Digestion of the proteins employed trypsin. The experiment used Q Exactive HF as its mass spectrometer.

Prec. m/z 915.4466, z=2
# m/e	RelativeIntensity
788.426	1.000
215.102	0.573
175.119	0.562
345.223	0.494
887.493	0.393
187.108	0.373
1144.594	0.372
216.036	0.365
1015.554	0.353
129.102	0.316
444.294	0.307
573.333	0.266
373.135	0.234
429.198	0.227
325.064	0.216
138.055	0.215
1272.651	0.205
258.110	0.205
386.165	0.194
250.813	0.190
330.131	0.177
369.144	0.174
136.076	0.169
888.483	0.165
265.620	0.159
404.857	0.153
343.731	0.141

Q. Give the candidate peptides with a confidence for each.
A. VDVDEQEQVSQEVGIR 99%

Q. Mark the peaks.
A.
788.426	y7+
215.102	b2+
175.119	y1+
345.223	y3+
887.493	y8+
187.108	a2+
1144.594	y10+
1015.554	y9+
444.294	y4+
573.333	y5+
373.135	internal-DEQ
429.198	b4+
1272.651	y11+
258.110	internal-EQ
386.165	internal-QEQ
330.131	internal-DVD

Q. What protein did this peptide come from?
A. Thioredoxin, putative (AFUA_8G01090, Q4WB53, Aspergillus fumigatus), residues 66 to 81.